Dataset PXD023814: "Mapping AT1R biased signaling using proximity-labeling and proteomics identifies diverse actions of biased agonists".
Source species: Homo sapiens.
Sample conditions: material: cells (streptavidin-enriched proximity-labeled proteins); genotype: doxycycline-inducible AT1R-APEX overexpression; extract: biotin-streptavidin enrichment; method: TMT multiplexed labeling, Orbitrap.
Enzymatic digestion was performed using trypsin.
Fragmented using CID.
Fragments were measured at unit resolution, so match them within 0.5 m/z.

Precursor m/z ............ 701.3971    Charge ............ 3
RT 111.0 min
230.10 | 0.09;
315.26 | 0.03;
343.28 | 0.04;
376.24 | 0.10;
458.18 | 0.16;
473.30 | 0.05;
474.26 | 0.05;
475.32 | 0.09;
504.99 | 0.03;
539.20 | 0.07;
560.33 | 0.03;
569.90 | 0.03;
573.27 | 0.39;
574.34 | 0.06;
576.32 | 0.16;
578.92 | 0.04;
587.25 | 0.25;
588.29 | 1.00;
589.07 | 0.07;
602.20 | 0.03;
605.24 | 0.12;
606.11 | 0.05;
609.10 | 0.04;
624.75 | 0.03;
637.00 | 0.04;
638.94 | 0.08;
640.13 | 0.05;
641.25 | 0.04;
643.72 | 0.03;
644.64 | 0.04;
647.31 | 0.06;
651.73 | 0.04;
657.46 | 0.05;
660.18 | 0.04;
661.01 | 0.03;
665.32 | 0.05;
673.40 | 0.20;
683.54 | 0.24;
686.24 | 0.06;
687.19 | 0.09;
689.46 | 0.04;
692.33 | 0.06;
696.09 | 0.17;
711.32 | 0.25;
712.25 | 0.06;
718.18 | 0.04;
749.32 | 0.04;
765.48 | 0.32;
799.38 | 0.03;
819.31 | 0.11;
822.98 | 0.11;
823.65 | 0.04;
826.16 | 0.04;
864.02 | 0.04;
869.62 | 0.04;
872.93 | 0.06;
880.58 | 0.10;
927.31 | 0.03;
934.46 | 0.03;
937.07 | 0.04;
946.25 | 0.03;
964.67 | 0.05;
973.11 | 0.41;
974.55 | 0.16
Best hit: [TMT6plex]-IDDILQTLLDATYK[TMT6plex] + a sodium ion in place of a proton (+21.982 Da) (site open) [strong]
Peak identities: y1 (376.24), y2 (539.20), y4 (711.32), y8(2+) (588.29), y11(2+) (765.48), y12(2+) (822.98), y13(2+) (880.58), b1 (343.28), b2 (458.18), b3 (573.27), b4 (686.24), b5 (799.38), b10-H2O(2+) (687.19), a1 (315.26), b3 iso1 (574.34), y4 iso1 (712.25)